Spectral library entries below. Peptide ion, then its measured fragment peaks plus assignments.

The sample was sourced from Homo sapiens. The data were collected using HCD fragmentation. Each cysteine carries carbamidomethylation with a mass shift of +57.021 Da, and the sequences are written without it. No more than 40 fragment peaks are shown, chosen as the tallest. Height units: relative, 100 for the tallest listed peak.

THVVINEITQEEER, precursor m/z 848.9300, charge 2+
166.06 3
167.09 5
175.12 6 = y1
195.09 16
211.12 4 = a2
221.10 4 = b2-H2O
222.09 4
239.11 100 = b2
288.20 6
294.96 3
304.16 5 = y2
320.17 6 = b3-H2O
338.18 99 = b3
403.87 4
409.26 3 = a4
419.24 3 = b4-H2O
437.25 45 = b4
454.97 3
479.98 4
532.33 4 = b5-H2O
550.34 16 = b5
631.26 3
639.76 4
657.49 3
690.32 4 = y5
768.31 4
791.36 16 = y6
793.43 4 = b7
798.42 5
819.31 6
839.93 5 = p-H2O^2+
904.44 11 = y7
1016.50 4
1033.49 6 = y8
1147.53 52 = y9
1167.77 4
1260.61 42 = y10
1359.68 65 = y11
1458.75 50 = y12
1668.84 4
Est. probability: 99%

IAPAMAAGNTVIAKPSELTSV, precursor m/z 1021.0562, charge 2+
120.08 33
129.10 38
141.10 30 = int(AP-CO)
165.10 17
169.10 100 = int(AP)
185.13 18 = b2
186.12 21
205.12 20 = y2
240.13 19 = int(APA)
276.13 38
282.18 19 = b3
300.14 72 = int(PAM)
314.13 22 = int(PSE)
343.18 17
353.22 23 = b4
371.17 79 = int(APAM)
414.22 22
427.21 24
442.21 59 = int(PAMAA)
484.26 21 = b5
510.26 20
513.25 18
528.26 20
555.30 35 = b6
556.31 21
626.35 26
732.38 52 = y7
796.37 16
860.47 49 = y8
926.47 17
931.51 46 = y9
940.51 16
997.52 24 = b11
1044.59 40 = y10
1143.67 22 = y11
1201.68 26
1244.70 20 = y12
1415.77 44 = y14
1486.81 40 = y15
1557.85 30 = y16
Est. probability: 99%